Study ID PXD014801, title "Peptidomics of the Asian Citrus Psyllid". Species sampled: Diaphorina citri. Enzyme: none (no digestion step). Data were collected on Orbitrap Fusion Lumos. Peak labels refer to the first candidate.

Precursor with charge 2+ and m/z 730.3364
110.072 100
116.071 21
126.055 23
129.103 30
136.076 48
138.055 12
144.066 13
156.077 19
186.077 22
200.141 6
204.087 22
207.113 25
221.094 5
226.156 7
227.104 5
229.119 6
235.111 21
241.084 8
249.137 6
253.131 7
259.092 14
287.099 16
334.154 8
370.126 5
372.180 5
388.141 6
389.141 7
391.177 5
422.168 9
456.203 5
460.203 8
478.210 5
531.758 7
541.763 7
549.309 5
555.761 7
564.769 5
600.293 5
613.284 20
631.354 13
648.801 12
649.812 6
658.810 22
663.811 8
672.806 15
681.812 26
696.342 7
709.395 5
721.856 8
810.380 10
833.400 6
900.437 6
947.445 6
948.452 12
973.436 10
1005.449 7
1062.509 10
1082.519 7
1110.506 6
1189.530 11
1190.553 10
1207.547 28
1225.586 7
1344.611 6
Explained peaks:
mz,ion
116.071,y1 +P
253.131,y2 +H
948.452,y8
1062.509,y10 +GG
531.758,y10^2
1225.586,y11 +Y
613.284,y11^2
648.801,y12^2 +A
235.111,b2 +YA
900.437,b8
1207.547,b11 +YGS
1344.611,b12 +H
672.806,b12^2
833.400,y7-H2O
1189.530,b11-H2O
663.811,b12-H2O^2
207.113,a2
221.094,internal YG
226.156,internal PK
696.342,internal PKYYGS
110.072,immonium H
136.076,immonium Y
Peptide call: YAYGGPKYYGSHP
Conf.: 99%
Also possible: none
Molecular formula: C70H90N16O19
Calculated mass: 1458.6568 Da
Matched intensity: 47%
Cleavages seen: 7 of 12
From protein: Cuticle protein 12.5-like (LOC103520723, A0A3Q0JK44)
Protein positions: 147-159
Measured neutral mass: 1458.658 Da